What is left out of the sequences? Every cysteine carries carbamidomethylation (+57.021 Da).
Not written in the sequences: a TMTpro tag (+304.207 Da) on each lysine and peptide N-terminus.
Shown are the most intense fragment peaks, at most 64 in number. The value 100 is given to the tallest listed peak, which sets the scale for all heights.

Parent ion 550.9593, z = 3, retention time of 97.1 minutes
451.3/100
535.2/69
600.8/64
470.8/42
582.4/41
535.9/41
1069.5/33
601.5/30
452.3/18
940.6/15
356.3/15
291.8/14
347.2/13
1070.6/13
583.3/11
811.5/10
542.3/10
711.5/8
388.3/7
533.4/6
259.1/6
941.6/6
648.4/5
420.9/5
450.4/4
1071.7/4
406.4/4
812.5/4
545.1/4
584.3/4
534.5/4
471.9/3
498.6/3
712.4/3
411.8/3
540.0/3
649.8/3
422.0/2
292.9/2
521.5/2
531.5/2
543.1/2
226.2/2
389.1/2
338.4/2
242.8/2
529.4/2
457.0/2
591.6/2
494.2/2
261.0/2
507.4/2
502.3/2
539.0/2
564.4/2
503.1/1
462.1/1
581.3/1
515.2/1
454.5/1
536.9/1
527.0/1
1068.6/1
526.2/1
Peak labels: 451.3 -> y(1) | 582.4 -> y(2) | 291.8 -> y(2) 2+ | 711.5 -> y(3) | 356.3 -> y(3) 2+ | 420.9 -> y(4) 2+ | 533.4 -> b(2) | 648.4 -> b(3) | 811.5 -> b(4) | 940.6 -> b(5) | 470.8 -> b(5) 2+ | 1069.5 -> b(6) | 535.2 -> b(6) 2+ | 600.8 -> b(7) 2+ | 411.8 -> y(4)-H2O 2+ | 545.1 -> precursor-H2O 3+ | 452.3 -> y(1) iso1 | 583.3 -> y(2) iso1 | 712.4 -> y(3) iso1 | 812.5 -> b(4) iso1 | 941.6 -> b(5) iso1 | 1070.6 -> b(6) iso1
Sequence: EVDYEEMK 99%
Formula: C60[13C]14H117N11[15N]4O24S
Theoretical neutral mass: 1649.8468 Da
Mass error: +5.6 ppm
Matched intensity: 73%
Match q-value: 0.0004
Protein match: Desmoglein-2 (DSG2, Q14126)
Protein positions: 339-346
Organism: Homo sapiens

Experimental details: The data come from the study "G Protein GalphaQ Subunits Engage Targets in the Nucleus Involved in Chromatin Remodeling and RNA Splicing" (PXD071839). Origin (species): Homo sapiens. The sample: strain: HEK293A; material: cells; extract: streptavidin pulldown of biotinylated proteins; multiplexed conditions: Galphaq(Q209L)-TurboID, Galphaq(wild type)-TurboID, TurboID-CaaX control. Proteins were proteolysed with trypsin. Instrument = Orbitrap Fusion; fragmentation = CID. The fragment scans are low resolution (about ±0.5 m/z).